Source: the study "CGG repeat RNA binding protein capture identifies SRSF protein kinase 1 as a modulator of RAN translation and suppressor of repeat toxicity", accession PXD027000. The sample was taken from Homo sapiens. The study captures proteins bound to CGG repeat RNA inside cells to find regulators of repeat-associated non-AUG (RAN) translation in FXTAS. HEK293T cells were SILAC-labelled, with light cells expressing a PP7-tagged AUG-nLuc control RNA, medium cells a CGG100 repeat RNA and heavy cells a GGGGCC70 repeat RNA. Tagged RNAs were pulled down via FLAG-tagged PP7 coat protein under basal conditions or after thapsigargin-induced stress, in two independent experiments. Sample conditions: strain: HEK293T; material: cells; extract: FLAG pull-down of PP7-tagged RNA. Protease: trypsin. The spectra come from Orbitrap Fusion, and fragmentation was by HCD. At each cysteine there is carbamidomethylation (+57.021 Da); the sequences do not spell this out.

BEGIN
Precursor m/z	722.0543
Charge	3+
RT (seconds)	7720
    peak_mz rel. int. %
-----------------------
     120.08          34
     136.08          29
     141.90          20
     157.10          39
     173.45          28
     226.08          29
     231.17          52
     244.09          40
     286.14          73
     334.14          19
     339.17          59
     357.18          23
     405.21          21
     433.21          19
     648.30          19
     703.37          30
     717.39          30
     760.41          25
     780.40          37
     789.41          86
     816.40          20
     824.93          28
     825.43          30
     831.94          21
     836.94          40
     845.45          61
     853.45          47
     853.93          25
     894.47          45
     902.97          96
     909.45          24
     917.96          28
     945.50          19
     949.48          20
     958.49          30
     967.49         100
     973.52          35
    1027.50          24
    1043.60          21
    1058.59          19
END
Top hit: VGEFSGANK(+8)EK(+8)LEATINELV, 90%
Elemental formula: C82[13C]12H154N20[15N]4O33 | Theoretical neutral mass: 2163.1394 Da | Mass error: +0.8 ppm | Explained intensity: 63% | Bond coverage: 9 of 19 | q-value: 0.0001 | Source protein: Thioredoxin (TXN, P10599) | Residues: 86-105 | Organism: Homo sapiens | Order not fixed by the main ion series: V1-G2, S5-A7, N8-E10, K11-E13, A14-T15, I16-N17, L19-V20
Fragment annotation: 120.08 = imm(F) | 157.10 = b2 | 226.08 = int(NE-H2O) | 231.17 = y2 | 244.09 = int(NE) | 286.14 = b3 | 334.14 = int(GEF) | 339.17 = int(INE-H2O) | 357.18 = int(INE) | 405.21 = a4 | 433.21 = b4 | 648.30 = b7 | 703.37 = b13(2+) | 780.40 = b15-H2O(2+) | 789.41 = b15(2+) | 836.94 = b16-H2O(2+) | 894.47 = b17-NH3(2+) | 902.97 = b17(2+) | 958.49 = b18-H2O(2+) | 967.49 = b18(2+) | 1027.50 = b10